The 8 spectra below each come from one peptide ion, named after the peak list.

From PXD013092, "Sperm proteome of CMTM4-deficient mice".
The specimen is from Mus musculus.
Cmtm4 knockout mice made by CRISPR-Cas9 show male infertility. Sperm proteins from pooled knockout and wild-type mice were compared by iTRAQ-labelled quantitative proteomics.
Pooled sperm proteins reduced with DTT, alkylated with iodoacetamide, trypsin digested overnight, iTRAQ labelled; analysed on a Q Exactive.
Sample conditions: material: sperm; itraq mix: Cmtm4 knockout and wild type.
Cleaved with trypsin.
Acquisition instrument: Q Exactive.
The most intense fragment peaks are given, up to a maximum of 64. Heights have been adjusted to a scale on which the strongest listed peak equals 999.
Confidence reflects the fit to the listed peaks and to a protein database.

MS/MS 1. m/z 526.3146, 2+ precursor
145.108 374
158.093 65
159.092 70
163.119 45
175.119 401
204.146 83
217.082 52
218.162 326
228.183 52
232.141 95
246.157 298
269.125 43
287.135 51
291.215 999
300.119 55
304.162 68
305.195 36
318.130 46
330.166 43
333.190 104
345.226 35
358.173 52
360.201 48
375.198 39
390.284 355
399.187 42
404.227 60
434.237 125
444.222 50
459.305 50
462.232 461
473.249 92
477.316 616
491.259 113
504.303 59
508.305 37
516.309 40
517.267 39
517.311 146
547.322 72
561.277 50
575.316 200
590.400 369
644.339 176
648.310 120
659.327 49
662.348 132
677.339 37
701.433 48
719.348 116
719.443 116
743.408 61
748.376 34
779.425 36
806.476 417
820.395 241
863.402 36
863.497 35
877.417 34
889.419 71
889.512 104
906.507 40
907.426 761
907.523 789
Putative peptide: (+144.10)-TSELSVK(+144.10) (very strong)
Intensity explained: 57% | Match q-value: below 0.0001 | Observed mass: 1050.615 Da | Order not shown by the fragments: none
Marked peaks:
y1	291.215
y3	477.316
b3	462.232
y6	806.476
tag ion	145.108
y4	590.400
y2	390.284
a1	218.162
b1	246.157
b4	575.316
b5-H2O	644.339
parent-H2O(2+)	517.311
b5	662.348
a3	434.237
y5	719.443
b2	333.190
a4	547.322
b6-H2O	743.408
int. SE	217.082
y3-H2O	459.305
b3-H2O	444.222
y5-H2O	701.433
int. SEL	330.166
a2	305.195

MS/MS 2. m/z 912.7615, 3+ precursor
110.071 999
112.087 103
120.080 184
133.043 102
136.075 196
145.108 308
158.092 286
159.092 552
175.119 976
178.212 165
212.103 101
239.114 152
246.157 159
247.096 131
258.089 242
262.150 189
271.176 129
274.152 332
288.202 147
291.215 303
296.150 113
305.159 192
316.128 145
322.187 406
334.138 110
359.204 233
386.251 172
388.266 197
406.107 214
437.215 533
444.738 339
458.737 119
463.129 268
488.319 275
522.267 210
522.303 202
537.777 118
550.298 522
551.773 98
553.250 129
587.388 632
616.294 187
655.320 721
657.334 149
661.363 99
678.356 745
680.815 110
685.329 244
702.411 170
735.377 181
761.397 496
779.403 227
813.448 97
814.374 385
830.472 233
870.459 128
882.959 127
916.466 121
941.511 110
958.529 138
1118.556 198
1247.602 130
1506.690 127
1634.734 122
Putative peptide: (+144.10)-EYLQTHWEEEEC(+57.02)QQDVSLLR (very strong)
Intensity explained: 63% | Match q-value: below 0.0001 | Observed mass: 2735.263 Da | Order not shown by the fragments: S17-L18
Marked peaks:
immonium H	110.071
y1	175.119
b4	678.356
y5	587.388
immonium W	159.092
b2	437.215
b3	550.298
b5-H2O	761.397
b1	274.152
tag ion	145.108
y1-NH3	158.092
y4	488.319
y7	830.472
b5	779.403
a3	522.303
y9	1118.556
immonium Y	136.075
b8(2+)	616.294
y6	702.411
a1	246.157
int. TH	239.114
y2	288.202
int. WE	316.128
y8	958.529
y10	1247.602
y2-NH3	271.176
int. QTHW	553.250
y13	1634.734
b6	916.466
b6(2+)	458.737
b9(2+)	680.815
y8-NH3	941.511
immonium R-NH3	112.087
immonium C(cam)	133.043
b7(2+)	551.773
y7-NH3	813.448

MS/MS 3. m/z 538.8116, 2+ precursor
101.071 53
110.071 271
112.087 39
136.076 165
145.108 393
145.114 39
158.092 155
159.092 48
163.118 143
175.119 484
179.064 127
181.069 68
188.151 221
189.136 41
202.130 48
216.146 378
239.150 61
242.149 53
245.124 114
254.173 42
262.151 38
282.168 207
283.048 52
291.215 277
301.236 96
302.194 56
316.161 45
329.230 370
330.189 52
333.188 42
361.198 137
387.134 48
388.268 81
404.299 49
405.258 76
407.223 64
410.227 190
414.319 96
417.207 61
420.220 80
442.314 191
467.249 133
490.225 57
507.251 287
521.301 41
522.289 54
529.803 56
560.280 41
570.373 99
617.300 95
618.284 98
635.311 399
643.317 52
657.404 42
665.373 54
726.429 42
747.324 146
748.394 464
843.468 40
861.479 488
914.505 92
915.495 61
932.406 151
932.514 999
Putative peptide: (+144.10)-ALLQSSASR (very strong)
Intensity explained: 54% | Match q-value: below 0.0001 | Observed mass: 1075.609 Da | Order not shown by the fragments: none
Marked peaks:
y8	861.479
y1	175.119
y7	748.394
y6	635.311
tag ion	145.108
b1	216.146
b2	329.230
y5	507.251
a1	188.151
b3	442.314
y1-NH3	158.092
y2-NH3	245.124
b4	570.373
y6-NH3	618.284
a3	414.319
a2	301.236
y6-H2O	617.300
y4	420.220
y5-NH3	490.225
parent-H2O(2+)	529.803
immonium Q	101.071
int. LQ	242.149
y3-NH3	316.161
b6-H2O	726.429
y3	333.188
b5	657.404
y8-H2O	843.468
immonium R-NH3	112.087
y2	262.151

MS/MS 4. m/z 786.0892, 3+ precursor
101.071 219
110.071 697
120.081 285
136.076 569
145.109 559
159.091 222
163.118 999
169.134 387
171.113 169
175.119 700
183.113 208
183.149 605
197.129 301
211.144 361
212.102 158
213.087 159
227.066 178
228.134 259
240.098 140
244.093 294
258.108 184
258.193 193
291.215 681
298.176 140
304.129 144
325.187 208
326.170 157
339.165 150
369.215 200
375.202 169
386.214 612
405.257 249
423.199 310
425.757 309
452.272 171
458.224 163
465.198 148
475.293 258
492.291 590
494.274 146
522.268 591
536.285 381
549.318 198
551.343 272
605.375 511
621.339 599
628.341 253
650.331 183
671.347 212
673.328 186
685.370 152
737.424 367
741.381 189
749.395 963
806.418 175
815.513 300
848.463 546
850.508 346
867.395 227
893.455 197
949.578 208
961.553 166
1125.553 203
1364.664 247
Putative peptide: (+144.10)-DYVVQVIVSQPVQTPTPVEN (strong)
Intensity explained: 28% | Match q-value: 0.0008 | Observed mass: 2355.246 Da | Order not shown by the fragments: D1-Y2, V8-T16, P17-N20
Marked peaks:
b5	749.395
b4	621.339
b3	522.268
immonium Y	136.076
tag ion	145.109
b6	848.463
b2	423.199
y2-H2O	244.093
immonium Q	101.071
int. QPV	325.187
b7	961.553
y4	458.224
int. PVE	326.170
a3	494.274
int. TPV	298.176

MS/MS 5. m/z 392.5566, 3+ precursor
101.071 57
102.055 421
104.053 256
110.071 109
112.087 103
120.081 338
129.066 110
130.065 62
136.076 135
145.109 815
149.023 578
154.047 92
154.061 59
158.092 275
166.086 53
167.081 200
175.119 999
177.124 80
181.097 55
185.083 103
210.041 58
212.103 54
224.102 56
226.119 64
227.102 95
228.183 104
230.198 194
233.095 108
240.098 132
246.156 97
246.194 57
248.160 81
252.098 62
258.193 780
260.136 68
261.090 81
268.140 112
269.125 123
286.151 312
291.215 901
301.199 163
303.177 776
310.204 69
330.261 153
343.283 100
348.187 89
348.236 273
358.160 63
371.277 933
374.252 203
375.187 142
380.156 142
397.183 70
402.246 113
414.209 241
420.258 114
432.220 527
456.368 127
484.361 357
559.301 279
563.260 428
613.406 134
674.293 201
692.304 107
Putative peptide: (+144.10)-LLIEMEQR (very strong)
Intensity explained: 58% | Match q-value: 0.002 | Observed mass: 1174.648 Da | Order not shown by the fragments: none
Marked peaks:
y1	175.119
b2	371.277
tag ion	145.109
b1	258.193
y2	303.177
y3	432.220
y4	563.260
immonium E	102.055
b3	484.361
y2-NH3	286.151
y1-NH3	158.092
immonium M	104.053
y3-H2O	414.209
y5-H2O	674.293
a1	230.198
b4	613.406
a3	456.368
int. EM-CO	233.095
y5	692.304
immonium R-NH3	112.087
a2	343.283
int. EM	261.090
immonium Q	101.071

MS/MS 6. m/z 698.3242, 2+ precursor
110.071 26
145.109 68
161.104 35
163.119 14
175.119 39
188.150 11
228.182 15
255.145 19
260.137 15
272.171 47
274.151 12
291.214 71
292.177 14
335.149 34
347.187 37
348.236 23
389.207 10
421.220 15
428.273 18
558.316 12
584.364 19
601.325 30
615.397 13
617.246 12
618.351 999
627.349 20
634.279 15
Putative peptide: (+144.10)-DC(+57.02)NTMMAHK(+144.10) (strong)
Intensity explained: 13% | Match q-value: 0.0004 | Observed mass: 1394.634 Da | Order not shown by the fragments: C2-A7
Marked peaks:
y1	291.214
tag ion	145.109
immonium H	110.071
y2	428.273
b1	260.137
b4-H2O	617.246

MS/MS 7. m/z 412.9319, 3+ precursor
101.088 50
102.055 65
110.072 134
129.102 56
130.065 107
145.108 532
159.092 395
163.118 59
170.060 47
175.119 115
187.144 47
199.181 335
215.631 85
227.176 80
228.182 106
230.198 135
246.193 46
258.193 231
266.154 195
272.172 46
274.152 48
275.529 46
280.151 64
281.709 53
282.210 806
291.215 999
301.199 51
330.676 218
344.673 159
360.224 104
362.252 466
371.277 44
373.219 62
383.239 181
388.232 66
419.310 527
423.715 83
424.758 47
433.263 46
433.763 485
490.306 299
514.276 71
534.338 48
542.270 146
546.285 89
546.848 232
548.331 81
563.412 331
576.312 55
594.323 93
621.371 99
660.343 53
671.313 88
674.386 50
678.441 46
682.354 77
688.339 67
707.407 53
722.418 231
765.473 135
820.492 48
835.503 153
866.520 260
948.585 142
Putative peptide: (+144.10)-LITSDK(+144.10)K(+144.10) (very strong)
Intensity explained: 45% | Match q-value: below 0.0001 | Observed mass: 1235.774 Da | Order not shown by the fragments: none
Marked peaks:
y1	291.215
y2(2+)	282.210
tag ion	145.108
y5(2+)	433.763
y2	563.412
y6(2+)	490.306
y5	866.520
b1	258.193
y4(2+)	383.239
y4	765.473
a1	230.198
int. TSDK(+144.10)	576.312
b5	674.386
y5-H2O(2+)	424.758
y3	678.441
b2	371.277

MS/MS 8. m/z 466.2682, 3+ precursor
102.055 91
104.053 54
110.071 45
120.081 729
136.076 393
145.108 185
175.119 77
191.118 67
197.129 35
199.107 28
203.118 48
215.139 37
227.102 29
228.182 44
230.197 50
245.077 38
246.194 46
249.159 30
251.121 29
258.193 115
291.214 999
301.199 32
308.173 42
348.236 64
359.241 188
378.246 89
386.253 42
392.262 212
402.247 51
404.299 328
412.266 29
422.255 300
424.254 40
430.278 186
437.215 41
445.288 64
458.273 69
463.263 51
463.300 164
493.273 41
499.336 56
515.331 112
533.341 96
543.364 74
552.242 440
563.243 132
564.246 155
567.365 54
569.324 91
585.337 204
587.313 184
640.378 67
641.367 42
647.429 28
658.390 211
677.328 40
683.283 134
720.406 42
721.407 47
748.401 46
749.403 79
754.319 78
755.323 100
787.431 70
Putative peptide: (+144.10)-ITALDEFATK(+144.10) (very strong)
Intensity explained: 45% | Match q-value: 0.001 | Observed mass: 1395.783 Da | Order not shown by the fragments: none
Marked peaks:
y1	291.214
immonium F	120.081
y2	392.262
b5	658.390
b2	359.241
b3	430.278
tag ion	145.108
y3	463.300
b1	258.193
immonium E	102.055
b4	543.364
b6	787.431
b5-H2O	640.378
y3-H2O	445.288
a1	230.197
y5-H2O	721.407
int. DE	245.077
b3-H2O	412.266